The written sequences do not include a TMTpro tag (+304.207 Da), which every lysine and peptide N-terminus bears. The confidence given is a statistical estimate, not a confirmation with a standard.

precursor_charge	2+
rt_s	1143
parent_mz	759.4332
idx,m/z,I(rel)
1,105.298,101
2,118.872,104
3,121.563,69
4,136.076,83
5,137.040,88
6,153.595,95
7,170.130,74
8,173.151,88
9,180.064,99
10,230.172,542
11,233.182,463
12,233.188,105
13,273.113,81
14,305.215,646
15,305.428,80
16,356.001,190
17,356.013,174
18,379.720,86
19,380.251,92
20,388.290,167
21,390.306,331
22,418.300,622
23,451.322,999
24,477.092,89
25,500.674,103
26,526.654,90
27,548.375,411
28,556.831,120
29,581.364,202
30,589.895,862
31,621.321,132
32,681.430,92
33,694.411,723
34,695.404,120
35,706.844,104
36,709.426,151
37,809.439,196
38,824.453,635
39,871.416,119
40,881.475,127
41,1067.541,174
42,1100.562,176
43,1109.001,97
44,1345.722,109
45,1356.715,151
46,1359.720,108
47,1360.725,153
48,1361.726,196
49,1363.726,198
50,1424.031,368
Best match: LYQDGGEK
Assignment confidence: 99%
Error: +8.9 ppm; Intensity explained: 45%; Bonds covered: 6 of 7; Protein's organism: Mus musculus; Measured neutral mass: 1516.852 Da
Fragment annotation: [(136.076, "Imm-Y"), (305.215, "tag ion"), (390.306, "a1"), (418.300, "b1"), (451.322, "y1"), (581.364, "b2"), (681.430, "a3"), (694.411, "y4"), (709.426, "b3"), (809.439, "y5"), (824.453, "b4"), (881.475, "b5"), (1067.541, "b7"), (1100.562, "y7")]

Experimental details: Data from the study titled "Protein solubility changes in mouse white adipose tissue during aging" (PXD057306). The sample originates from Mus musculus. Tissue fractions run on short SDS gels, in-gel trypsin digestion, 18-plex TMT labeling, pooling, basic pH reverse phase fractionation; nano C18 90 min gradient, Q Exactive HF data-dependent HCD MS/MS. Sample conditions: run type: fraction series; material: white adipose tissue; fraction: basic pH reverse phase fraction 26. The peptides come from proteins digested with trypsin. The measurements used Q Exactive HF as the mass spectrometer and HCD for fragmentation.